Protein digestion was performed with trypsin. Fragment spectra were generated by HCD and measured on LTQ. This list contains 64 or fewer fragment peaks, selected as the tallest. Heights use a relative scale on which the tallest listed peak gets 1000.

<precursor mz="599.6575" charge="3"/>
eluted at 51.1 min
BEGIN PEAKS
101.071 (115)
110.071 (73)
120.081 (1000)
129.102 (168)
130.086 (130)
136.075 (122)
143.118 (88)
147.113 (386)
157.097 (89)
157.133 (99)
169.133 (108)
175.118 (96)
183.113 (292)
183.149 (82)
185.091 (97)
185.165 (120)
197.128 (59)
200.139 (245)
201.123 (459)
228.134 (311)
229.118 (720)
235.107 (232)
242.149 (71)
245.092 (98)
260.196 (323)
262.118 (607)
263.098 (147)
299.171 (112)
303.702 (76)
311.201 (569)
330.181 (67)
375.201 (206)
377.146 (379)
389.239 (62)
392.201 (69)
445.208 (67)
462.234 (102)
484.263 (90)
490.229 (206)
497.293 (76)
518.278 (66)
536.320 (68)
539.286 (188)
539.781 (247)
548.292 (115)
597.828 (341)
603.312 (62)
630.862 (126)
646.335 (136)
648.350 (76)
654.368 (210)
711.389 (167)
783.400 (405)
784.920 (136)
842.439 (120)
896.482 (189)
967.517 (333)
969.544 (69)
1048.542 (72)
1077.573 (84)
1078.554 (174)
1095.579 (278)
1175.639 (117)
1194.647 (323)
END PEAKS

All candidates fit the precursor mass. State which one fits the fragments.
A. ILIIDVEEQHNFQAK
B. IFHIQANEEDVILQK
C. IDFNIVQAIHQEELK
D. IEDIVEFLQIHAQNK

Option C: IDFNIVQAIHQEELK. b and y ions with a match: 2 for A, 2 for B, 21 for C and 2 for D.

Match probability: 99%
Assignments:
mz,ion
101.071,immonium Q
110.071,immonium H
120.081,immonium F
129.102,y1-H2O
130.086,y1-NH3
147.113,y1
200.139,int(NI-CO)
201.123,a2
228.134,int(NI)
229.118,b2
260.196,y2
262.118,int(FN)
299.171,int(VQA)
375.201,int(FNI)
377.146,int(DFN)
389.239,y3
392.201,y6++
462.234,a4
484.263,y8++
490.229,b4
518.278,y4
539.286,y9-H2O++
539.781,y9-NH3++
548.292,y9++
597.828,y10++
603.312,b5
646.335,y5
654.368,y11++
711.389,y12++
783.400,y6
784.920,y13++
842.439,y14++
896.482,y7
967.517,y8
1077.573,y9-H2O
1078.554,y9-NH3
1095.579,y9
1194.647,y10